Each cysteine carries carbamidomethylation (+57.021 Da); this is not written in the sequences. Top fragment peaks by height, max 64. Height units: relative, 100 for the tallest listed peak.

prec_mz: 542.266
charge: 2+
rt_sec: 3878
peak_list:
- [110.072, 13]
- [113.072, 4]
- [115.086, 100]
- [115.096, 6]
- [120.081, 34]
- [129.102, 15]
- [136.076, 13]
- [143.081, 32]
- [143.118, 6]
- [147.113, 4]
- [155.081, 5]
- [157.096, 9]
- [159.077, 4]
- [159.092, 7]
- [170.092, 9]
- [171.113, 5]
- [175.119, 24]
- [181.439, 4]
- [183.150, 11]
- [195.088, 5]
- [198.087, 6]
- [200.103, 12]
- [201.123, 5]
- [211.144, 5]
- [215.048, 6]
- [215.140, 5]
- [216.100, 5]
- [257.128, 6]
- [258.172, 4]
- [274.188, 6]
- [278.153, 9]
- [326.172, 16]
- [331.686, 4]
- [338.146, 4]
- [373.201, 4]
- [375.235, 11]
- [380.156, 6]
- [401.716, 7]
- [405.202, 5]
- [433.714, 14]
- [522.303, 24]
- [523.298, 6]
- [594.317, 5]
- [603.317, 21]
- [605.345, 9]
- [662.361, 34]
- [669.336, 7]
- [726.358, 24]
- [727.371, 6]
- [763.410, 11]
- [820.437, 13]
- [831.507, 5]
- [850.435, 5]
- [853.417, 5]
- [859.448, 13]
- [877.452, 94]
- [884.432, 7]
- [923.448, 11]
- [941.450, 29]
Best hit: [Carbamyl]-VGGTGM[Oxidation]FTVR
Estimated confidence: strong
Mods: carbamylation on the N-terminus and oxidation on M6; Intensity explained: 66%; Order not shown by the fragments: none
Peaks accounted for:
  115.086 a1+
  877.452 y9-CH4SO+
  120.081 imm F
  662.361 y6-CH4SO+
  143.081 b1+
  941.450 y9+
  522.303 y4+
  175.119 y1+
  726.358 y6+
  326.172 y5-H2O++
  433.714 y8-H2O++
  200.103 b2+
  763.410 y7-CH4SO+
  923.448 y9-H2O+
  375.235 y3+
  669.336 y5+
  884.432 y8+
  274.188 y2+
  257.128 b3+
  201.123 internal TV
  405.202 y7-H2O++
  159.077 internal GT

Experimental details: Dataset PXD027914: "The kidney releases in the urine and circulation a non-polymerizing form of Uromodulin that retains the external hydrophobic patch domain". The specimen is from Homo sapiens. Sample details: material: urine; method: Orbitrap Exploris 480, FAIMS 3 compensation voltages, 180 min gradient. Digestion: trypsin. These are HCD spectra.